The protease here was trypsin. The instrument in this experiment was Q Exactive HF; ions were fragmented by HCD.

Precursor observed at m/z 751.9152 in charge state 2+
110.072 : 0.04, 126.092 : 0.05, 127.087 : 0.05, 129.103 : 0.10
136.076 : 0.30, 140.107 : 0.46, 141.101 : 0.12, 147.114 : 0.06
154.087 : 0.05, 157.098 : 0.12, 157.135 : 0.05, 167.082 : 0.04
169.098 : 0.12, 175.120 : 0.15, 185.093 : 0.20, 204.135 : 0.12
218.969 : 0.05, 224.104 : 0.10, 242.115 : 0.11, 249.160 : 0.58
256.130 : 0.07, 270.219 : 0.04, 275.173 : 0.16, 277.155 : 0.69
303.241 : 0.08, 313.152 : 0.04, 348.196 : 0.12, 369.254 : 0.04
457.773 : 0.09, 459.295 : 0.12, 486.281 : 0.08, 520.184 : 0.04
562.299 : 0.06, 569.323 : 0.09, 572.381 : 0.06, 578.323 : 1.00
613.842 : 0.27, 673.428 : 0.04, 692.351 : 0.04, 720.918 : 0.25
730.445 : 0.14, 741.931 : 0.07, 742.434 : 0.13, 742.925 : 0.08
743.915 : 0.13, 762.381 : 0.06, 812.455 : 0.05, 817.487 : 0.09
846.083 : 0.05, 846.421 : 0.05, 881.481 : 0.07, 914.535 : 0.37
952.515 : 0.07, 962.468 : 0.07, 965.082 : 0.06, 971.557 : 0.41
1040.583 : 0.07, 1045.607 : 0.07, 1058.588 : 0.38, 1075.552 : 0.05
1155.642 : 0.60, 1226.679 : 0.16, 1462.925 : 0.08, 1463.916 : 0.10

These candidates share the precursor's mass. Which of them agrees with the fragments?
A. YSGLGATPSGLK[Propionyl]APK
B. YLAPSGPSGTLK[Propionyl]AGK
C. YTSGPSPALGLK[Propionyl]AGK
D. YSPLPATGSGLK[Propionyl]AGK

The answer is B. b and y ions matched: 1 for A, 19 for B, 5 for C and 5 for D.

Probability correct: 0.90
Interpreted peaks:
mz,ion
147.114,y1 +K
204.135,y2 +G
275.173,y3 +A
459.295,y4 +K[Propionyl]
572.381,y5 +L
673.428,y6 +T
730.445,y7 +G
817.487,y8 +S
914.535,y9 +P
457.773,y9^2
971.557,y10 +G
486.281,y10^2
1058.588,y11 +S
1155.642,y12 +P
578.323,y12^2
1226.679,y13 +A
613.842,y13^2
277.155,b2 +YL
348.196,b3 +A
129.103,y1-18
1040.583,y11-18
569.323,y12-18^2
249.160,a2
141.101,AP-28 internal
157.098,PS-28 internal
167.082,PS-18 internal
169.098,AP internal
185.093,PS internal
224.104,PSG-18 internal
242.115,PSG internal
256.130,APS internal
313.152,APSG internal
369.254,LK[Propionyl]A internal
136.076,imm Y